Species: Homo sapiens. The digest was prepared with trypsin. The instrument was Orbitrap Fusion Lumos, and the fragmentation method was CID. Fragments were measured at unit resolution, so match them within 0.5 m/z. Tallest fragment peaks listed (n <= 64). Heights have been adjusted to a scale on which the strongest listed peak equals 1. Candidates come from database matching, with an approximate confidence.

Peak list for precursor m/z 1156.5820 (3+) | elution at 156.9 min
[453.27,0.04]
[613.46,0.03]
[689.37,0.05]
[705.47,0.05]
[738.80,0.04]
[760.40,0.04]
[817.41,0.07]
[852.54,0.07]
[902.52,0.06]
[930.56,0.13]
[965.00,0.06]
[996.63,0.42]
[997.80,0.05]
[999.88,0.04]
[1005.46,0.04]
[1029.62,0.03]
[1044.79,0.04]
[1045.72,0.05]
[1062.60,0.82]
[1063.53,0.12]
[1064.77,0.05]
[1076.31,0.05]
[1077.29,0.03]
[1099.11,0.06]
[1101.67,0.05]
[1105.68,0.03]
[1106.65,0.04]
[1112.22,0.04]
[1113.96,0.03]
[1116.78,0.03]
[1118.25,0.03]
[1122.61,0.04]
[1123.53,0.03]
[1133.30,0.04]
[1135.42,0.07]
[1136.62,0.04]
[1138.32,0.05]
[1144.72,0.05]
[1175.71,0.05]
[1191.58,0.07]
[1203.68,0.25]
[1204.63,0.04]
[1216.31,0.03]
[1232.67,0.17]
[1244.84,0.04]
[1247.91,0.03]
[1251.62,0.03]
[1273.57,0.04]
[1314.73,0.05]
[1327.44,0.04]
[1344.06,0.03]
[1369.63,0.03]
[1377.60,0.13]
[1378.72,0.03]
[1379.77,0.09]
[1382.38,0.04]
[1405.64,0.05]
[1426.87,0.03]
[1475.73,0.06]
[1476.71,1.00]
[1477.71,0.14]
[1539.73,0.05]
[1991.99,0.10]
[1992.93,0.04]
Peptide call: (+229.16)-QTSGATTEADWVPLELC(+57.02)FGIPLFSSELNR, high, 90%
PTMs: a TMT 6/10/11-plex tag on the N-terminus and carbamidomethylation on C17
Formula: C152[13C]4H240N37[15N]O49S
Mass error: -1.2 ppm
Matched intensity: 66%
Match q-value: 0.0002
Protein: Protein FAM91A1 (FAM91A1, Q658Y4)
Location: 710-738
Protein's organism: Homo sapiens
Order taken from the database: Q1-E8, A9-D10, P13-L16, P21-L22, S24-R29
Assigned peaks: 705.47 (y6) | 852.54 (y7) | 965.00 (b16++) | 996.63 (y17++) | 1005.46 (b8) | 1062.60 (y9) | 1063.53 (y9 isotope) | 1175.71 (y10) | 1191.58 (b10) | 1203.68 (b20++) | 1232.67 (y11) | 1377.60 (b11) | 1378.72 (b11 isotope) | 1379.77 (y12) | 1382.38 (b23++) | 1476.71 (b12) | 1477.71 (b12 isotope) | 1539.73 (y13) | 1991.99 (y17) | 1992.93 (y17 isotope)